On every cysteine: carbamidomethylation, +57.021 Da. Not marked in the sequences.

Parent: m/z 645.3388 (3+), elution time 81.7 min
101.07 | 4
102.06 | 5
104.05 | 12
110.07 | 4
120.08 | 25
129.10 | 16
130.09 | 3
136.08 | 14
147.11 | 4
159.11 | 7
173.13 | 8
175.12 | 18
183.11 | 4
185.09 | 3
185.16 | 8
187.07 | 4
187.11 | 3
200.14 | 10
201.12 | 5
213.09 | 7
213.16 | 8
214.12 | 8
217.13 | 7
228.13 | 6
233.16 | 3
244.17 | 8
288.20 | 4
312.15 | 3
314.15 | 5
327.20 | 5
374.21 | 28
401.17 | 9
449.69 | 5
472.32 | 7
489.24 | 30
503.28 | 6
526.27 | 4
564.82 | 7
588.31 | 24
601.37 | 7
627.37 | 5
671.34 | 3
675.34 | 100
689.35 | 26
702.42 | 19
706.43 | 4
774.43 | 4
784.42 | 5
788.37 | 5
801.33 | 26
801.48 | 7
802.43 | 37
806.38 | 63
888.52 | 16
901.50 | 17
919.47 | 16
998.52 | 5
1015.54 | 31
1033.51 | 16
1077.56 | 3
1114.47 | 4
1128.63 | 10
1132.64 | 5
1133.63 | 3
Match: KSSTVGEIVNLMSVDAQR 99%
Mods: none
Molecular formula: C80H140N24O29S
Calculated mass: 1932.9939 Da
Backbone bonds with an ion: 11 of 17
Protein's organism: Homo sapiens
Residues whose order the peaks leave open: K1-V5, G6-E7, A16-Q17
Ion assignments: 175.12 [y1], 374.21 [y3], 489.24 [y4], 588.31 [y5], 675.34 [y6], 806.38 [y7], 919.47 [y8], 1033.51 [y9], 503.28 [b5], 689.35 [b7], 802.43 [b8], 901.50 [b9], 1015.54 [b10], 1128.63 [b11], 564.82 [b11^2+], 788.37 [y7-H2O], 671.34 [b7-H2O], 784.42 [b8-H2O], 998.52 [b10-NH3], 774.43 [a8], 159.11 [internal SV-CO], 173.13 [internal TV-CO], 183.11 [internal TV-H2O], 185.16 [internal IV-CO], 187.07 [internal GE], 187.11 [internal SV], 200.14 [internal NL-CO], 201.12 [internal TV], 213.16 [internal IV], 214.12 [internal VN], 228.13 [internal NL], 327.20 [internal IVN], 101.07 [immonium Q], 102.06 [immonium E], 104.05 [immonium M]

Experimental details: Sample species: Homo sapiens. Recorded for this sample: material: bladder tissue; method: LC-MS/MS, Q Exactive HF. Digestion: trypsin. The technique used to fragment the peptides was HCD.